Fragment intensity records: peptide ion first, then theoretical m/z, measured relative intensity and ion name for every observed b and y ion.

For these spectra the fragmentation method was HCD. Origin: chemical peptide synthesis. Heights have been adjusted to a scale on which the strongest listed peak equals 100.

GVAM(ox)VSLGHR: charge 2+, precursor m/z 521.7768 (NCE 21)
```text
157.097 <8.2> b2
175.119 <8.3> y1
228.134 <10.5> b3
312.178 <5.7> y2
369.199 <18.8> y3
375.170 <16.4> b4
408.213 <19.4> y7^2+
434.721 <1.2> b9^2+
443.732 <100.0> y8^2+
474.238 <14.5> b5
482.283 <9.9> y4
493.266 <3.6> y9^2+
561.270 <4.2> b6
569.315 <45.9> y5
668.384 <28.5> y6
674.354 <4.0> b7
731.376 <1.1> b8
815.419 <11.7> y7
868.435 <6.4> b9
886.456 <15.3> y8
```

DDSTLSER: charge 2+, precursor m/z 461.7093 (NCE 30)
```text
175.119 <33.3> y1
231.061 <63.5> b2
304.162 <9.3> y2
318.093 <4.8> b3
391.194 <92.5> y3
504.278 <97.0> y4
605.325 <67.9> y5
692.357 <100.0> y6
807.384 <3.3> y7
```

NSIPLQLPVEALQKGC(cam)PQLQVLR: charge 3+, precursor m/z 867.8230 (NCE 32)
```text
175.119 <14.1> y1
202.082 <66.9> b2
288.203 <7.1> y2
315.166 <72.3> b3
387.271 <6.7> y3
412.219 <1.7> b4
427.266 <2.9> y7^2+
507.282 <0.6> y8^2+
515.330 <8.4> y4
599.840 <4.0> y10^2+
628.414 <4.7> y5
653.362 <1.0> b6
663.869 <2.2> y11^2+
720.411 <3.7> y12^2+
755.930 <7.0> y13^2+
766.446 <6.5> b7
820.451 <8.9> y14^2+
853.525 <33.9> y7
869.985 <3.4> y15^2+
918.512 <100.0> y16^2+
962.567 <2.6> b9
975.054 <28.0> y17^2+
1013.556 <11.1> y8
1039.083 <17.5> y18^2+
1070.578 <50.3> y9
1095.625 <7.8> y19^2+
1144.151 <86.0> y20^2+
1198.672 <22.9> y10
1200.693 <5.1> y21^2+
1275.731 <0.6> b12
1326.731 <19.6> y11
1439.815 <9.3> y12
1510.852 <10.1> y13
1639.895 <6.9> y14
1738.963 <2.8> y15
1836.016 <26.9> y16
1949.100 <2.3> y17
```

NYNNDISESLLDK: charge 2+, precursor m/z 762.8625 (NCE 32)
```text
147.113 <13.2> y1
262.140 <31.3> y2
278.114 <49.1> b2
375.224 <23.7> y3
392.156 <13.7> b3
488.308 <13.8> y4
506.199 <1.7> b4
575.340 <34.7> y5
621.226 <8.4> b5
704.383 <16.6> y6
734.310 <1.7> b6
791.415 <100.0> y7
904.499 <39.9> y8
1019.526 <34.4> y9
1133.568 <38.2> y10
1247.611 <56.7> y11
```

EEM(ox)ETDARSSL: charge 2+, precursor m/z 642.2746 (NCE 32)
```text
132.102 <11.4> y1
219.134 <21.1> y2
462.267 <33.2> y4
533.304 <100.0> y5
648.331 <84.0> y6
749.379 <93.5> y7
878.421 <59.6> y8
```

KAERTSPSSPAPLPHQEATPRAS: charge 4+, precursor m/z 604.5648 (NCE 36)
```text
106.050 <3.5> y1
177.087 <1.0> y2
200.139 <1.0> b2
266.148 <6.9> y5^2+
329.182 <1.0> b3
333.188 <0.9> y3
337.185 <5.5> b6^2+
385.711 <3.8> b7^2+
403.879 <0.8> b12^3+
429.227 <11.1> b8^2+
430.241 <16.3> y4
435.230 <6.2> y12^3+
472.743 <18.4> b9^2+
485.283 <1.0> b4
491.260 <10.7> y14^3+
498.746 <22.2> y9^2+
519.611 <1.3> b15^3+
520.271 <2.5> y15^3+
521.270 <7.2> b10^2+
531.289 <8.2> y5
547.273 <100.0> y10^2+
549.281 <2.2> y16^3+
556.788 <26.4> b11^2+
581.632 <1.1> y17^3+
586.331 <1.0> b5
602.326 <15.8> y6
603.815 <5.7> y11^2+
605.311 <16.5> b17^3+
605.315 <16.5> b12^2+
652.341 <57.4> y12^2+
661.857 <9.2> b13^2+
673.363 <6.4> b6
687.860 <18.2> y13^2+
696.359 <1.7> y20^3+
710.383 <0.9> b14^2+
731.368 <23.2> y7
736.386 <24.3> y14^2+
739.373 <4.6> y21^3+
763.052 <13.6> y22^3+
778.913 <2.1> b15^2+
779.902 <7.4> y15^2+
823.418 <3.5> y16^2+
857.448 <4.3> b8
859.427 <28.5> y8
944.480 <9.6> b9
996.486 <7.7> y9
1093.538 <23.6> y10
1112.569 <2.7> b11
1206.623 <1.5> y11
1303.675 <2.4> y12
```

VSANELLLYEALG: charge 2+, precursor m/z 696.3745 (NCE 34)
```text
187.108 <9.5> b2
189.123 <100.0> y2
260.160 <12.4> y3
372.188 <8.4> b4
501.230 <17.9> b5
552.266 <7.8> y5
614.314 <22.2> b6
727.398 <61.0> b7
840.483 <62.8> b8
1003.546 <23.1> b9
1132.589 <15.9> b10
```

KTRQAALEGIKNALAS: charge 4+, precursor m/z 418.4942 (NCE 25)
```text
106.050 <100.0> y1
177.087 <49.2> y2
293.177 <3.4> b5^2+
328.696 <6.6> b6^2+
385.238 <21.5> b7^2+
399.575 <3.4> b11^3+
437.589 <6.5> b12^3+
449.759 <21.1> b8^2+
461.269 <94.4> b13^3+
478.270 <21.3> b9^2+
498.963 <62.5> b14^3+
514.310 <4.7> b4
522.642 <24.2> b15^3+
534.812 <30.3> b10^2+
598.859 <29.8> b11^2+
655.881 <10.2> b12^2+
656.384 <7.7> b6
691.399 <44.6> b13^2+
747.941 <14.5> b14^2+
769.468 <3.8> b7
955.532 <1.9> b9
1068.616 <2.3> b10
```

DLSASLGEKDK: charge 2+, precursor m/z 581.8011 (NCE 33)
```text
147.113 <16.1> y1
229.118 <100.0> b2
262.140 <19.1> y2
316.150 <37.4> b3
345.195 <2.4> y6^2+
387.187 <10.9> b4
388.711 <18.1> y7^2+
390.235 <26.8> y3
424.230 <13.1> y8^2+
467.746 <71.7> y9^2+
474.219 <7.4> b5
519.277 <8.4> y4
524.288 <17.9> y10^2+
576.299 <61.4> y5
587.304 <1.1> b6
644.325 <0.5> b7
689.383 <28.1> y6
773.368 <0.6> b8
776.415 <62.1> y7
847.452 <40.9> y8
934.484 <86.4> y9
1016.490 <3.1> b10
```

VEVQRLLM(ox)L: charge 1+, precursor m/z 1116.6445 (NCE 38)
```text
229.118 <99.3> b2
328.187 <37.2> b3
456.245 <15.5> b4
612.346 <100.0> b5
725.430 <25.2> b6
838.515 <25.7> b7
```

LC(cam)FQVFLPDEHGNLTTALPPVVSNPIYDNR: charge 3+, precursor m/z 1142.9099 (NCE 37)
```text
175.119 <12.7> y1
274.122 <48.9> b2
289.162 <78.3> y2
421.190 <13.5> b3
549.249 <13.2> b4
567.252 <5.5> y4
637.330 <5.5> y11^2+
648.317 <6.5> b5
685.857 <30.2> y12^2+
777.389 <44.2> y6
795.386 <6.2> b6
891.432 <7.1> y7
978.464 <21.9> y8
1077.532 <21.0> y9
1077.538 <21.0> b19^2+
1176.601 <7.1> y10
1273.654 <26.8> y11
1370.706 <100.0> y12
1483.790 <4.7> y13
```

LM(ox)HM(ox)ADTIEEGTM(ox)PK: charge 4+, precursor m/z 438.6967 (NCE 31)
```text
147.113 <12.8> y1
196.104 <6.8> y3^2+
244.166 <100.0> y2
261.127 <3.3> b2
273.114 <4.8> b4^2+
308.633 <8.2> b5^2+
366.146 <62.6> b6^2+
391.201 <13.0> y3
398.186 <15.6> b3
416.670 <74.0> b7^2+
473.212 <5.2> b8^2+
492.249 <7.7> y4
537.733 <2.5> b9^2+
545.221 <15.0> b4
549.270 <18.5> y5
616.258 <17.0> b5
678.313 <8.5> y6
731.285 <32.1> b6
832.333 <67.7> b7
945.417 <4.8> b8
```